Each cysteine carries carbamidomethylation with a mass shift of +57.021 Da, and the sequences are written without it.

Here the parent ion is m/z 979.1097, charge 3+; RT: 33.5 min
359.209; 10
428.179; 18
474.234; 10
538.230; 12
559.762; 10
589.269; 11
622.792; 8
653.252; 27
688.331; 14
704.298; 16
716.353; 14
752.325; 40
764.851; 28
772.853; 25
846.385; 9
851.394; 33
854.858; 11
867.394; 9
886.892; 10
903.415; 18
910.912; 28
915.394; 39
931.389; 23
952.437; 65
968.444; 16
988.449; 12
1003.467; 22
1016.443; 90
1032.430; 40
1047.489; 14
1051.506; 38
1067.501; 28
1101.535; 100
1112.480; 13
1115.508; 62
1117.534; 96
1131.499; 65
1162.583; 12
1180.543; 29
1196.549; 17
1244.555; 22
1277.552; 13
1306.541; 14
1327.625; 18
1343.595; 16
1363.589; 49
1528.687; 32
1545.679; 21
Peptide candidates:
1. LPDSFRPSSNP[Oxidation]GTGDFEVTYVDDTM[Oxidation]R (confidence 35%)
2. another sequence or form (confidence 65%)
Measured neutral mass: 2934.307 Da
Peak identities: y4-CH4SO = 474.234 | y4 = 538.230 | y5 = 653.252 | y6-CH4SO = 688.331 | y6 = 752.325 | b15 2+ = 772.853 | b16 2+ = 846.385 | y7-CH4SO = 851.394 | b17 2+ = 910.912 | y7 = 915.394 | y8-CH4SO = 952.437 | y8 = 1016.443 | y9-CH4SO = 1051.506 | b10 = 1101.535 | y9 = 1115.508 | y10 = 1244.555 | y11-CH4SO = 1327.625 | y13-H2O = 1545.679

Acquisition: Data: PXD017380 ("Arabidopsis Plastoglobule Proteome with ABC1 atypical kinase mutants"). Species of origin: Arabidopsis thaliana. Sample conditions: strain: Col-0; time: 2.5 weeks growth; medium: soil, 16 hour photoperiod. Protein digestion was performed with trypsin. Instrument | Q Exactive.